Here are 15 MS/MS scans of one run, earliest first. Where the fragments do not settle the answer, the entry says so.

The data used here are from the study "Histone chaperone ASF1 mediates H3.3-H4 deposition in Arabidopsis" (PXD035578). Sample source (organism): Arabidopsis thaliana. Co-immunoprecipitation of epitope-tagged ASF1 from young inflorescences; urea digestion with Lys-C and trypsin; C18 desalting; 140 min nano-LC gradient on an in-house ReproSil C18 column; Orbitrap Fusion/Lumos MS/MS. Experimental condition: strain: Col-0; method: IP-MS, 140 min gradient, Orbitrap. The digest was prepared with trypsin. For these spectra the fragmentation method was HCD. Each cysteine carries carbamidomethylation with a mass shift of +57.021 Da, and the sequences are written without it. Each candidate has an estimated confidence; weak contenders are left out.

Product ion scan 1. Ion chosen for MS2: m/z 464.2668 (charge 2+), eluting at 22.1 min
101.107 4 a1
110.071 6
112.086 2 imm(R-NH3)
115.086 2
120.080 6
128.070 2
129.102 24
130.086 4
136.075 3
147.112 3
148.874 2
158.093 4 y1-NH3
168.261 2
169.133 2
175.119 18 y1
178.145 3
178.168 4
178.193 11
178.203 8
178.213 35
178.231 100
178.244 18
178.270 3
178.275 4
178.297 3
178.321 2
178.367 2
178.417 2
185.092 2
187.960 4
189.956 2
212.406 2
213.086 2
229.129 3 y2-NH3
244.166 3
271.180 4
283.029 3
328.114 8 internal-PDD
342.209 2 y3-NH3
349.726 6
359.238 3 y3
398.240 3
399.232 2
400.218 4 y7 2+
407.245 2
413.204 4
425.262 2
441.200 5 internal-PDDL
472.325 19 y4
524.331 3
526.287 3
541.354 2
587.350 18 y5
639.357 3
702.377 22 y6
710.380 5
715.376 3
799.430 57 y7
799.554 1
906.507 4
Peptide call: KPDDLLAR, probability 98%
Molecular formula: C40H70N12O13
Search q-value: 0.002

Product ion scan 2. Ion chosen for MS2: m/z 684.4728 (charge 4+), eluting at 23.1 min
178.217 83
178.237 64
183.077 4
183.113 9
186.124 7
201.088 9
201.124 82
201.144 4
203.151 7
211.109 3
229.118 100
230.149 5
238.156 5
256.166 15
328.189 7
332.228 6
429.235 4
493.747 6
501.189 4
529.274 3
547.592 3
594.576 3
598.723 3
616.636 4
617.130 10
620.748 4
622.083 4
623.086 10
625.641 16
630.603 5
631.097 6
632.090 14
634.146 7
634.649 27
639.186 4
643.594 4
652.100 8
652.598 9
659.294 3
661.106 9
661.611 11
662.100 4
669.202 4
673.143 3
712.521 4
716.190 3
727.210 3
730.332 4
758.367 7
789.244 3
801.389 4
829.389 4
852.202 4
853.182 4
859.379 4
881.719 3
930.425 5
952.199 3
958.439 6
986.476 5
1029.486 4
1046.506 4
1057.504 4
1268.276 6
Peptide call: unassigned

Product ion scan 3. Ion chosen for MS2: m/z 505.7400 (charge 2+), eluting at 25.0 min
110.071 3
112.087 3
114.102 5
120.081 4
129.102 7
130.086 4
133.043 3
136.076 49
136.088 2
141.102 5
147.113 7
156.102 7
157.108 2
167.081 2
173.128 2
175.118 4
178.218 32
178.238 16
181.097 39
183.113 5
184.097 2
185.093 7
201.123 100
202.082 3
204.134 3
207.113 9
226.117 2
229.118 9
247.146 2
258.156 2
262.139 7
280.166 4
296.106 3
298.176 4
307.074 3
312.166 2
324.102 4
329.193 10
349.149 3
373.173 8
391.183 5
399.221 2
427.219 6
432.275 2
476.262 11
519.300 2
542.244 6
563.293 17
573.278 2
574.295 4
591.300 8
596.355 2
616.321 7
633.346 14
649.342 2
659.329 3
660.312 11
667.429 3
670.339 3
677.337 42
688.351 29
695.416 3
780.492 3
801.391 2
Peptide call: unassigned

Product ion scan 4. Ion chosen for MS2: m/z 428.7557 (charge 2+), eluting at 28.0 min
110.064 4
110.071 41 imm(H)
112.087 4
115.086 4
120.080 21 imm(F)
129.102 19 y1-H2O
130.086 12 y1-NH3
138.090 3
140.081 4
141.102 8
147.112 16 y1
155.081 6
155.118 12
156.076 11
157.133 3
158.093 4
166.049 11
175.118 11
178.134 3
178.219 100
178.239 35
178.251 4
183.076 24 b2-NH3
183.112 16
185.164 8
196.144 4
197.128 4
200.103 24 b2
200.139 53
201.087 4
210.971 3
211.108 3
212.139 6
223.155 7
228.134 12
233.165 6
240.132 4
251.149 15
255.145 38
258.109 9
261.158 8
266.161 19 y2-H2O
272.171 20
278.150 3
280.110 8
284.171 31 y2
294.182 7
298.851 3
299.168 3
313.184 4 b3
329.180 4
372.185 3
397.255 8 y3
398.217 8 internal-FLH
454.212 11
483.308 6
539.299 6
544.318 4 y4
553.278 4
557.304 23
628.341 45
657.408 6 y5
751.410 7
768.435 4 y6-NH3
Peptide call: AQLFLHK, probability 80%

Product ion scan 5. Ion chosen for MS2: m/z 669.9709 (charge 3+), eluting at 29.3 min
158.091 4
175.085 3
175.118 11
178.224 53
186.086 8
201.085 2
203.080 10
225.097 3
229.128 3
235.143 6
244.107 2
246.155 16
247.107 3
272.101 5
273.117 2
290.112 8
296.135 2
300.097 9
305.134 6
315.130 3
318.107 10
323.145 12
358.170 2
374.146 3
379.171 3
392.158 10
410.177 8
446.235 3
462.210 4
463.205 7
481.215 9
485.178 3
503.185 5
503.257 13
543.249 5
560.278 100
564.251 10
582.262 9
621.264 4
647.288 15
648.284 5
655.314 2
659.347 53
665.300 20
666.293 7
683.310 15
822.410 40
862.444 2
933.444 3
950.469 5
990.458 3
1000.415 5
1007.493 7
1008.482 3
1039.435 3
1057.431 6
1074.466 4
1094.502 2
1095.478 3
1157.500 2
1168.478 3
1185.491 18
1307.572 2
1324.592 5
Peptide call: no reliable match

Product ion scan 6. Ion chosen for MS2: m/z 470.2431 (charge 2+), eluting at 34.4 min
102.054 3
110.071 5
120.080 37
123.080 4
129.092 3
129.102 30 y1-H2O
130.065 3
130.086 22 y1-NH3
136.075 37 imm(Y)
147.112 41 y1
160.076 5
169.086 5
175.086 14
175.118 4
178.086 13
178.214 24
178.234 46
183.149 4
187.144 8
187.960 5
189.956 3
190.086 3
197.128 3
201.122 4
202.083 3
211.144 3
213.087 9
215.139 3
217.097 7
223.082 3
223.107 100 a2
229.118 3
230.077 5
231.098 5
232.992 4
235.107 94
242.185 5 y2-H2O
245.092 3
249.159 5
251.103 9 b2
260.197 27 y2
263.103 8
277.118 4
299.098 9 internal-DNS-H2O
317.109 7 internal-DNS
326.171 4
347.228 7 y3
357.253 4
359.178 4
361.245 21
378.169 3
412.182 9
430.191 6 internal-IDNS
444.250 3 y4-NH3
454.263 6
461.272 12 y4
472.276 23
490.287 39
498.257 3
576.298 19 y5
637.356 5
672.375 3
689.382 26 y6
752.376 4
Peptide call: SYIDNSLK, probability 95%
Molecular formula: C41H66N10O15
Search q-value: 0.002

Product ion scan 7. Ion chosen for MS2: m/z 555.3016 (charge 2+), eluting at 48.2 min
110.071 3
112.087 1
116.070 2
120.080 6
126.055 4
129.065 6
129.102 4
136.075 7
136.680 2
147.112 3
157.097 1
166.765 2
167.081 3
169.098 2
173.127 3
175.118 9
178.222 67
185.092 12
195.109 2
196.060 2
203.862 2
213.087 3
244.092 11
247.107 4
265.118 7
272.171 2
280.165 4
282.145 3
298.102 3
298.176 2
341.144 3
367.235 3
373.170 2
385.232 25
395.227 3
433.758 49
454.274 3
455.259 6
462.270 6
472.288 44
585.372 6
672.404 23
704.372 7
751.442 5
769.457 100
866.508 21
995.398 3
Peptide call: unknown

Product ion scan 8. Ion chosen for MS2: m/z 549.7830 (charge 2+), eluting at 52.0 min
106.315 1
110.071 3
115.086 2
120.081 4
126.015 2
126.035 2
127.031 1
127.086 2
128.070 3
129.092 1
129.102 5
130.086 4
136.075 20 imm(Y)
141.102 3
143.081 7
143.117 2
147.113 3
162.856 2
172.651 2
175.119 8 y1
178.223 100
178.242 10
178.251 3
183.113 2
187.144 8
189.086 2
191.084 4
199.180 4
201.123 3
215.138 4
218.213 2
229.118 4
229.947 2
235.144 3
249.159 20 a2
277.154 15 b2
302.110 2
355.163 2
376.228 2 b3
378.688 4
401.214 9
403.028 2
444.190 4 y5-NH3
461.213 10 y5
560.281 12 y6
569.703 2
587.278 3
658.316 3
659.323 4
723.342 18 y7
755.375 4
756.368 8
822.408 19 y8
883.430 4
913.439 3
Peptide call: YLVYVGGGDR, probability 85%
Molecular formula: C50H75N13O15
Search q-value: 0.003

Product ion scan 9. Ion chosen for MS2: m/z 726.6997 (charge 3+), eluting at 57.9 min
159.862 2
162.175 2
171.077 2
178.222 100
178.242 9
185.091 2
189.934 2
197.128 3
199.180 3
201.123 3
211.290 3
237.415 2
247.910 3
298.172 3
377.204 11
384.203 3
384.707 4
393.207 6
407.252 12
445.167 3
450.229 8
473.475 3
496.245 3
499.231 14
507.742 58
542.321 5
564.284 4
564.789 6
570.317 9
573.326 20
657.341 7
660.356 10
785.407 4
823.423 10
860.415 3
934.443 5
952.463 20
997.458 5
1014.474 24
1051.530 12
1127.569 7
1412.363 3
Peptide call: unassigned

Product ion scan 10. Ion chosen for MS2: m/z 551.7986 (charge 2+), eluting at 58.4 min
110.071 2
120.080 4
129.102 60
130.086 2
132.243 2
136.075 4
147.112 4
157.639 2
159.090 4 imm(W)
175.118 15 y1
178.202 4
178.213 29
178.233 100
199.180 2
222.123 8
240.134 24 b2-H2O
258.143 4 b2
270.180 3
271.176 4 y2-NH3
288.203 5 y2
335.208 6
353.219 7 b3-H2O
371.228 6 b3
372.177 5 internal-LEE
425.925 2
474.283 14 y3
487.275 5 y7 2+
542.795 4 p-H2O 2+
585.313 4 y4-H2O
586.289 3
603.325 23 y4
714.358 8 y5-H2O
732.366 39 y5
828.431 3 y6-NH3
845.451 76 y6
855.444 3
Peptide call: EKLEEWLR, probability 99%
Molecular formula: C50H79N13O15
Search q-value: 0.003

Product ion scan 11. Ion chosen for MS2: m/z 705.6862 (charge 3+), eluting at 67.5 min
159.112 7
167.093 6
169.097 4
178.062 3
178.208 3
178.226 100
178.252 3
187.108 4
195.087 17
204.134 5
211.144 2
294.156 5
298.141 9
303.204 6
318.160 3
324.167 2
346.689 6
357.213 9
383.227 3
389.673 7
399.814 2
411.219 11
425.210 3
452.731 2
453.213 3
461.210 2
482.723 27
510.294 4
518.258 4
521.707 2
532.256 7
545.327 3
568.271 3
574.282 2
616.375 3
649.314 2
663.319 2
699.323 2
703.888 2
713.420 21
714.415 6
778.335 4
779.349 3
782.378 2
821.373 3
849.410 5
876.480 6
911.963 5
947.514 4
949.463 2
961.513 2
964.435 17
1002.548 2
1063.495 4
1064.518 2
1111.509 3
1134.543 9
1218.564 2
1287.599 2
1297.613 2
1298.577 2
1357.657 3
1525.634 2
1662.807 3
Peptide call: no reliable match

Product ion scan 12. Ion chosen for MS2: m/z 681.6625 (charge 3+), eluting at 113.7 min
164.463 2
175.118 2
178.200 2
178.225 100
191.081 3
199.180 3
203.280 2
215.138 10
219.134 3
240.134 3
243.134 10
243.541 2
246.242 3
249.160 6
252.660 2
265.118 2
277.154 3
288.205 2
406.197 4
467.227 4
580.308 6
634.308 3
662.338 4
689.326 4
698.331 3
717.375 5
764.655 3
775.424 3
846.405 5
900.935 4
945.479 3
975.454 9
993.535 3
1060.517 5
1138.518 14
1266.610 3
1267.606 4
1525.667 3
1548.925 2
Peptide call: unassigned

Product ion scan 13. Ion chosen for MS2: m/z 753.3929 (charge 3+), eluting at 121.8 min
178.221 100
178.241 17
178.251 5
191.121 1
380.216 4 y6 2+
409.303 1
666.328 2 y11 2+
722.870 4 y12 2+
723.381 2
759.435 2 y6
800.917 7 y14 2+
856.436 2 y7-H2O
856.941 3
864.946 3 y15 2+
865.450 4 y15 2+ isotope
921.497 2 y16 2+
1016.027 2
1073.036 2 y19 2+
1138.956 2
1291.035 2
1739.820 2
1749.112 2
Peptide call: IDSTLQGVLSCLPDFRPSPR, probability 90%
Molecular formula: C98H160N28O31S
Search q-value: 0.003

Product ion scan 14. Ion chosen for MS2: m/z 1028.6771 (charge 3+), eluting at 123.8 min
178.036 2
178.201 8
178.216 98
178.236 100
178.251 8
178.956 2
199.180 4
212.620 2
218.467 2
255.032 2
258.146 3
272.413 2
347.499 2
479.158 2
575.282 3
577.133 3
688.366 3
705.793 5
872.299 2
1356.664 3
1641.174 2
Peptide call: unassigned

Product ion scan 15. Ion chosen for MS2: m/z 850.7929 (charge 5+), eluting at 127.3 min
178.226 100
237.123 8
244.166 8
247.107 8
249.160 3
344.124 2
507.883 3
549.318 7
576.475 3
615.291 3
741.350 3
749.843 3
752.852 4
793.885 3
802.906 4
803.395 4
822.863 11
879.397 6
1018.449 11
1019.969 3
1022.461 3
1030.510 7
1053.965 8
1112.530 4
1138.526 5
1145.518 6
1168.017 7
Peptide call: none found